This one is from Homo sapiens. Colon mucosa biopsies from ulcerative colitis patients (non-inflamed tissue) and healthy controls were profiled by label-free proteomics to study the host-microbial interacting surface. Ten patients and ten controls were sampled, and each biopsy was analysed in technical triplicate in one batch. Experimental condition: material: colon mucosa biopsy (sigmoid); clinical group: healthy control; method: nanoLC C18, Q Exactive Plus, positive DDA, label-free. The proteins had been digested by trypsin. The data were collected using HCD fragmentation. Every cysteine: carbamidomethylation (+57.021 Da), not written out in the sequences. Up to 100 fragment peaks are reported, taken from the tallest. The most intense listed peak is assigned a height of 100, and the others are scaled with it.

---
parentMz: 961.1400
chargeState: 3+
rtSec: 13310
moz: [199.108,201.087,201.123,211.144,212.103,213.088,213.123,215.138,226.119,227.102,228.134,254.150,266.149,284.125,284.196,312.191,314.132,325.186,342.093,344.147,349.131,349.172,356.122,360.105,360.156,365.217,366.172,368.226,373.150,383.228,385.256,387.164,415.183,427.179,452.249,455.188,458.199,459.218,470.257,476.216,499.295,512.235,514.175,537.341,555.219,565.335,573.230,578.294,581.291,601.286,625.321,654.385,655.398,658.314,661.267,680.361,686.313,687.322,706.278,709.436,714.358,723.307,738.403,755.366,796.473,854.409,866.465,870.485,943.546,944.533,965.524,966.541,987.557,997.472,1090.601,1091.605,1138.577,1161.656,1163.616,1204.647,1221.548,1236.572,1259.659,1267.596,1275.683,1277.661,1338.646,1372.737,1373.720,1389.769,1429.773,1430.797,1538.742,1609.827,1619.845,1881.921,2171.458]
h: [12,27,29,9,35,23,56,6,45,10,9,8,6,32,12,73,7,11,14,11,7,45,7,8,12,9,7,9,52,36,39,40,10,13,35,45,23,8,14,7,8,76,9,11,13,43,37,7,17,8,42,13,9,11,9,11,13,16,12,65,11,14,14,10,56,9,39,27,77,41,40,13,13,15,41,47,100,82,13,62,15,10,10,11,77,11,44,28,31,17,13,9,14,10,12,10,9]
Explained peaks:
mz,ion
1161.66,y10
1275.68,y11
512.24,y4
373.15,internal WAD
455.19,internal PQND
349.17,y3
625.32,y5
965.52,y8
387.16,b3
866.47,y7
573.23,b5
1372.74,y12
201.09,b2
458.20,b4
687.32,b6 isotope
997.47,b9
738.40,y6
1429.77,y13
686.31,b6
555.22,b5-H2O
344.15,internal DID
537.34,internal PVVQI
325.19,internal VPQ
415.18,internal ADID
Sequence: AEWADIDPVPQNDGPNPVVQIIYSDK as its M+1 isotope
Chance of being right: 80%